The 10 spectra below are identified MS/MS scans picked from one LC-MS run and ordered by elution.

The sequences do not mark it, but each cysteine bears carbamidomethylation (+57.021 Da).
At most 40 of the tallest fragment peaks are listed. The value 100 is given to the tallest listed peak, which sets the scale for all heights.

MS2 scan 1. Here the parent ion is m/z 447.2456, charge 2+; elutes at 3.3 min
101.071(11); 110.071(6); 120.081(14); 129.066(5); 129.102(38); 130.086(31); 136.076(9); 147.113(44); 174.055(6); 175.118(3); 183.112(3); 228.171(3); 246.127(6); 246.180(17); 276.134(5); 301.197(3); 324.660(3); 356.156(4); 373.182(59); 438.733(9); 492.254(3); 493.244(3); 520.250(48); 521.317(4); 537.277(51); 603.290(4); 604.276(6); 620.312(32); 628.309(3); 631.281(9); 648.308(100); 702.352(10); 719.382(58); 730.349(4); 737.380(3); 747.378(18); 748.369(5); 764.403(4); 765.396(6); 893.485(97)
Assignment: RTDFQVK (prob. 99%)
Elemental formula: C39H64N12O12 | Mass error: -0.0 ppm | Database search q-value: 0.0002
Peak identities: 101.07 [imm Q], 120.08 [imm F], 129.10 [y(1)-H2O], 130.09 [y(1)-NH3], 147.11 [y(1)], 228.17 [y(2)-H2O], 246.18 [y(2)], 276.13 [FQ internal], 324.66 [b(5)++], 356.16 [b(3)-NH3], 373.18 [b(3)], 438.73 [parent-NH3++], 492.25 [a(4)], 520.25 [b(4)], 620.31 [a(5)], 631.28 [b(5)-NH3], 648.31 [b(5)], 719.38 [a(6)], 730.35 [b(6)-NH3], 737.38 [y(6)], 747.38 [b(6)], 893.49 [parent]

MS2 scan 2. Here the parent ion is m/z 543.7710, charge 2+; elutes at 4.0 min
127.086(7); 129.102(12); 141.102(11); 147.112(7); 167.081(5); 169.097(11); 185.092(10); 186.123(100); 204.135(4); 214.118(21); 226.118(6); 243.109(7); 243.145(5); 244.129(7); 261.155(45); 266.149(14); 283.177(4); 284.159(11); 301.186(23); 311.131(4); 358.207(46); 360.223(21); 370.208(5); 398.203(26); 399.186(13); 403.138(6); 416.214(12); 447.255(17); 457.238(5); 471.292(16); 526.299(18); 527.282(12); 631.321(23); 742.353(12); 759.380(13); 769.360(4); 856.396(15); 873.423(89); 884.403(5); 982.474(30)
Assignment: NVNQCLGPGK (prob. 99%)
Elemental formula: C44H75N15O15S | Mass error: -1.2 ppm | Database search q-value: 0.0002
Peak identities: 129.10 [y(1)-H2O], 147.11 [y(1)], 186.12 [a(2)], 204.14 [y(2)], 214.12 [b(2)], 243.11 [NQ internal], 283.18 [y(3)-H2O], 284.16 [y(3)-NH3], 301.19 [y(3)], 311.13 [b(3)-NH3], 358.21 [y(4)], 403.14 [NQC internal], 471.29 [y(5)], 631.32 [y(6)], 742.35 [y(7)-NH3], 759.38 [y(7)], 856.40 [y(8)-NH3], 873.42 [y(8)]

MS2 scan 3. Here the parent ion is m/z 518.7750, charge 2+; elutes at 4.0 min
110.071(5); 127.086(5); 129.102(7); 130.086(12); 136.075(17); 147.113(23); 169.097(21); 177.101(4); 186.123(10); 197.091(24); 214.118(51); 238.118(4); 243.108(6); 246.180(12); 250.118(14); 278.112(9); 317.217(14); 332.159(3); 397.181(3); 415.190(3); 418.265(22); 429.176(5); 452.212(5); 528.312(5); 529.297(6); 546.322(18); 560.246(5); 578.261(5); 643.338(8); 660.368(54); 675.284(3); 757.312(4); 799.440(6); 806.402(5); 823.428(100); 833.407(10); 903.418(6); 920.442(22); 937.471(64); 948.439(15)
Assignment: VNYNQTAVK (prob. 99%)
Elemental formula: C45H73N13O15 | Mass error: +0.5 ppm | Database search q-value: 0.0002
Peak identities: 129.10 [y(1)-H2O], 130.09 [y(1)-NH3], 136.08 [imm Y], 147.11 [y(1)], 186.12 [a(2)], 197.09 [b(2)-NH3], 214.12 [b(2)], 243.11 [NQ internal], 246.18 [y(2)], 250.12 [NY-CO internal], 278.11 [NY internal], 317.22 [y(3)], 415.19 [NQTA internal], 418.27 [y(4)], 528.31 [y(5)-H2O], 529.30 [y(5)-NH3], 546.32 [y(5)], 643.34 [y(6)-NH3], 660.37 [y(6)], 806.40 [y(7)-NH3], 823.43 [y(7)], 920.44 [y(8)-NH3], 937.47 [y(8)]

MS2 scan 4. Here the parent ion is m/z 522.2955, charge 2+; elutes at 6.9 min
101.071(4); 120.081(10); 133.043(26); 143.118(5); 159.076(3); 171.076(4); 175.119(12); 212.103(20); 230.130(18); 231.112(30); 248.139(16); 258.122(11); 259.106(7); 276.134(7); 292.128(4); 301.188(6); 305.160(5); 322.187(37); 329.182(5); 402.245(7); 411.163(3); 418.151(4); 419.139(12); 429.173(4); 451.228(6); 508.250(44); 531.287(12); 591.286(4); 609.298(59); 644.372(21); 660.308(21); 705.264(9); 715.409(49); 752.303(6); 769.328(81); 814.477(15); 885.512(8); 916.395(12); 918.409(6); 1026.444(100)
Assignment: ASAVALEVQR (prob. 99%)
Elemental formula: C44H78N14O15 | Mass error: -0.6 ppm | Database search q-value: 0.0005
Peak identities: 101.07 [imm Q], 159.08 [b(2)], 175.12 [y(1)], 212.10 [b(3)-H2O], 301.19 [a(4)], 329.18 [b(4)], 402.25 [y(3)], 531.29 [y(4)], 644.37 [y(5)], 715.41 [y(6)], 814.48 [y(7)], 885.51 [y(8)]

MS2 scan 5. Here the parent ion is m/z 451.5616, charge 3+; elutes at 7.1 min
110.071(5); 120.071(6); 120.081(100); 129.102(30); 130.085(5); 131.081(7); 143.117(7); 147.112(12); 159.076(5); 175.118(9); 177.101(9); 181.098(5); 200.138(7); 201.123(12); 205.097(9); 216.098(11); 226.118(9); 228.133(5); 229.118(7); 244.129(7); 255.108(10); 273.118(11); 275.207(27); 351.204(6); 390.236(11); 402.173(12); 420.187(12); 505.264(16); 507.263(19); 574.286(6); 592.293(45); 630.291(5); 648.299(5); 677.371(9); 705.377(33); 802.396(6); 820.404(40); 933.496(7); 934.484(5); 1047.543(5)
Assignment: FGTNIDLSDDKK (prob. 99%)
Elemental formula: C58H93N15O22 | Mass error: +0.7 ppm | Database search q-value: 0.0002
Peak identities: 120.08 [imm F], 129.10 [y(1)-H2O], 130.09 [y(1)-NH3], 131.08 [GT-CO internal], 147.11 [y(1)], 159.08 [GT internal], 177.10 [a(2)], 200.14 [NI-CO internal], 201.12 [LS internal], 205.10 [b(2)], 216.10 [TN internal], 228.13 [NI internal], 229.12 [ID internal], 244.13 [y(4)-H2O++], 255.11 [GTN-H2O internal], 273.12 [GTN internal], 275.21 [y(2)], 390.24 [y(3)], 402.17 [b(4)-H2O], 420.19 [b(4)], 505.26 [y(4)], 574.29 [y(5)-H2O], 592.29 [y(5)], 630.29 [b(6)-H2O], 648.30 [b(6)], 705.38 [y(6)], 802.40 [y(7)-H2O], 820.40 [y(7)], 933.50 [y(8)]

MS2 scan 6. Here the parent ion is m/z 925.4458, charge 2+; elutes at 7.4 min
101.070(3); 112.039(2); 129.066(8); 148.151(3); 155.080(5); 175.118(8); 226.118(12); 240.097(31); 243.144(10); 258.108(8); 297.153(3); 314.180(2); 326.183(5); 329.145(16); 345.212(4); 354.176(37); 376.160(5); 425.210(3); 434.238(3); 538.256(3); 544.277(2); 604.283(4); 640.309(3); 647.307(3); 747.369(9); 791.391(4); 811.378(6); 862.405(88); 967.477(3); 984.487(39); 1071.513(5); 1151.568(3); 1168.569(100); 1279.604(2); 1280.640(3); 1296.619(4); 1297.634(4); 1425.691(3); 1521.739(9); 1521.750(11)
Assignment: (+42.01)-SQAPGAQPSPPSVYHER (prob. 99%)
Elemental formula: C80H120N24O27 | Mass error: +0.8 ppm | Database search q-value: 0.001
Peak identities: 101.07 [imm Q], 129.07 [GA internal], 155.08 [PG internal], 175.12 [y(1)], 226.12 [QP internal], 240.10 [b(2)-H2O], 258.11 [b(2)], 297.15 [QAP internal], 329.15 [b(3)], 354.18 [QAPG internal], 538.26 [PGAQPS internal], 544.28 [PPSVY internal], 604.28 [y(4)], 640.31 [y(11)-NH3++], 984.49 [y(8)], 1071.51 [y(9)], 1168.57 [y(10)], 1279.60 [y(11)-NH3], 1296.62 [y(11)], 1521.74 [y(14)]

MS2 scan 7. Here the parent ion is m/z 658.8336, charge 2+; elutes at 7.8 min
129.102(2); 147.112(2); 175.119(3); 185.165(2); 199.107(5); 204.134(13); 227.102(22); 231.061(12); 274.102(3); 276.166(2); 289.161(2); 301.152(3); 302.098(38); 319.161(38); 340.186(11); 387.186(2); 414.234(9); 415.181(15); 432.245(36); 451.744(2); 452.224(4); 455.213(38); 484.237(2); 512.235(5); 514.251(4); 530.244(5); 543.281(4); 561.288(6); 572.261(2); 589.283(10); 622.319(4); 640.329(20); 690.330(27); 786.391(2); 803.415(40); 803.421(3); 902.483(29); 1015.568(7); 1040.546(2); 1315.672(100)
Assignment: DDALVITHYNR (prob. 99%)
Elemental formula: C57H89N17O19 | Mass error: +0.4 ppm | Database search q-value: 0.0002
Peak identities: 175.12 [y(1)], 231.06 [b(2)], 274.10 [a(3)], 289.16 [y(2)], 302.10 [b(3)], 387.19 [a(4)], 415.18 [b(4)], 451.74 [y(7)++], 452.22 [y(3)], 514.25 [b(5)], 572.26 [y(4)-NH3], 589.28 [y(4)], 690.33 [y(5)], 786.39 [y(6)-NH3], 803.42 [y(6)], 902.48 [y(7)], 1015.57 [y(8)]

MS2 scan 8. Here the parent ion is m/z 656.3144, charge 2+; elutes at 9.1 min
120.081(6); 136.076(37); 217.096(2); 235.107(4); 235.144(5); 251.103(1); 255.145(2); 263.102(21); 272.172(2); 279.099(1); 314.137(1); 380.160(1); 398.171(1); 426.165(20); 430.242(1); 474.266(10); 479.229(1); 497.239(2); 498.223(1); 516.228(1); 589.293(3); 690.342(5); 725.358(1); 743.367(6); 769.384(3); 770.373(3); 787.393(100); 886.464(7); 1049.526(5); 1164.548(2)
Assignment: FDYVPTDTTPR (prob. 99%)
Elemental formula: C59H86N14O20 | Mass error: -0.0 ppm | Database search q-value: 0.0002
Peak identities: 120.08 [imm F], 136.08 [imm Y], 235.11 [a(2)], 251.10 [DY-CO internal], 255.15 [y(2)-NH3], 263.10 [b(2)], 272.17 [y(2)], 279.10 [DY internal], 314.14 [PTD internal], 398.17 [a(3)], 426.17 [b(3)], 474.27 [y(4)], 516.23 [PTDTT internal], 589.29 [y(5)], 690.34 [y(6)], 769.38 [y(7)-H2O], 770.37 [y(7)-NH3], 787.39 [y(7)], 886.46 [y(8)], 1049.53 [y(9)], 1164.55 [y(10)]

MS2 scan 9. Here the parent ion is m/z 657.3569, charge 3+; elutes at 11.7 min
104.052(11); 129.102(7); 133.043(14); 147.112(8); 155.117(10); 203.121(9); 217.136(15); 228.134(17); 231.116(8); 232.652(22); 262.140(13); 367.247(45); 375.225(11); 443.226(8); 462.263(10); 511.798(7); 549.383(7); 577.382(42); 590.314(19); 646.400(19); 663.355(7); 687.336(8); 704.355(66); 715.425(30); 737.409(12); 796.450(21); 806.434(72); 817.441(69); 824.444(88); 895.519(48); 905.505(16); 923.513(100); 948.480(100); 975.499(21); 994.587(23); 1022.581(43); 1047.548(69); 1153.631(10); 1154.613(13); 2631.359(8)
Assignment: RPIPLCSVVMINSQLDK (prob. 99%)
Elemental formula: C85H148N24O25S2 | Mass error: -0.0 ppm | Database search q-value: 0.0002
Peak identities: 104.05 [imm M], 129.10 [y(1)-H2O], 133.04 [imm C(cam)], 147.11 [y(1)], 203.12 [VM-CO internal], 228.13 [IN internal], 231.12 [VM internal], 232.65 [b(4)++], 262.14 [y(2)], 367.25 [b(3)], 375.23 [y(3)], 443.23 [INSQ internal], 462.26 [b(8)++], 511.80 [b(9)++], 549.38 [a(5)], 577.38 [b(5)], 590.31 [y(5)], 687.34 [y(6)-NH3], 704.36 [y(6)], 737.41 [b(6)], 796.45 [a(7)], 806.43 [b(7)-H2O], 817.44 [y(7)], 824.44 [b(7)], 895.52 [a(8)], 905.51 [b(8)-H2O], 923.51 [b(8)], 948.48 [y(8)], 994.59 [a(9)], 1022.58 [b(9)], 1047.55 [y(9)], 1153.63 [b(10)]

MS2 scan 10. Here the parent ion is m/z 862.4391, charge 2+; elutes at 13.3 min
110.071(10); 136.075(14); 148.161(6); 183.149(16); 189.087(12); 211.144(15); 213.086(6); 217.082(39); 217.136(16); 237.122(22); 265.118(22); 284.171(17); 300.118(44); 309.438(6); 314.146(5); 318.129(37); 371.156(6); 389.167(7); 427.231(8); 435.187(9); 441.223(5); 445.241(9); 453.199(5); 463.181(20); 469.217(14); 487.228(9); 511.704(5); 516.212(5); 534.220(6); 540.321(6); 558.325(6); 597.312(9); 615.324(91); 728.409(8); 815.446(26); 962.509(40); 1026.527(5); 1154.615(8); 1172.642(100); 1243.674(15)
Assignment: SETYAPLFSLPSFHK (prob. 99%)
Elemental formula: C82H118N18O23 | Mass error: +1.1 ppm | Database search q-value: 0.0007
Peak identities: 110.07 [imm H], 136.08 [imm Y], 183.15 [PL-CO internal], 189.09 [a(2)], 211.14 [PL internal], 217.08 [b(2)], 237.12 [TY-CO internal], 265.12 [TY internal], 284.17 [y(2)], 300.12 [b(3)-H2O], 318.13 [b(3)], 445.24 [YAPL internal], 463.18 [b(4)-H2O], 469.22 [PSFH internal], 534.22 [b(5)-H2O], 558.33 [PLFSL internal], 597.31 [y(5)-H2O], 615.32 [y(5)], 728.41 [y(6)], 815.45 [y(7)], 962.51 [y(8)], 1172.64 [y(10)], 1243.67 [y(11)]

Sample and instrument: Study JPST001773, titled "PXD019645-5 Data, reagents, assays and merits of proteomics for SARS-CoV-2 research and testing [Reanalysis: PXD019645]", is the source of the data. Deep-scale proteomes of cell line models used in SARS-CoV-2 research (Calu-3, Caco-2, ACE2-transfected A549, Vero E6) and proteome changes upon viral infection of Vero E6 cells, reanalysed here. Protease used: trypsin. The instrument in this experiment was Orbitrap Fusion Lumos.